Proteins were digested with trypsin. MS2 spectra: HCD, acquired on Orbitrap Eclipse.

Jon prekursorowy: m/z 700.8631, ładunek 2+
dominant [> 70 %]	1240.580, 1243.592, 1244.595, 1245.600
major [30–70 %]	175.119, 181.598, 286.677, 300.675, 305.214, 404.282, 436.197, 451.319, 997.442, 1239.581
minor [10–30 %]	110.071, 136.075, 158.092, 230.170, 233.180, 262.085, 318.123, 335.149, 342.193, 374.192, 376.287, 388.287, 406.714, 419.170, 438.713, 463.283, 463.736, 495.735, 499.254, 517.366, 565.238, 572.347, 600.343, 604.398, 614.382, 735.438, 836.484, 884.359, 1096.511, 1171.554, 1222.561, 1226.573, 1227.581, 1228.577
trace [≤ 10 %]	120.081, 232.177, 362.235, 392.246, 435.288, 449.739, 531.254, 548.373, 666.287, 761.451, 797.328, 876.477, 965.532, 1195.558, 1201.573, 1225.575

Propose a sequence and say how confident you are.
1) [TMTpro]-VLSMTETC[Carbamidomethyl]R [99%]

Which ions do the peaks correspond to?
[(158.09, "y1-NH3"), (175.12, "y1"), (305.21, "whole tag"), (318.12, "y2-NH3"), (335.15, "y2"), (376.29, "a1"), (404.28, "b1"), (419.17, "y3-NH3"), (436.20, "y3"), (517.37, "b2"), (565.24, "y4"), (604.40, "b3"), (666.29, "y5"), (735.44, "b4"), (797.33, "y6"), (836.48, "b5"), (884.36, "y7"), (965.53, "b6"), (997.44, "y8")]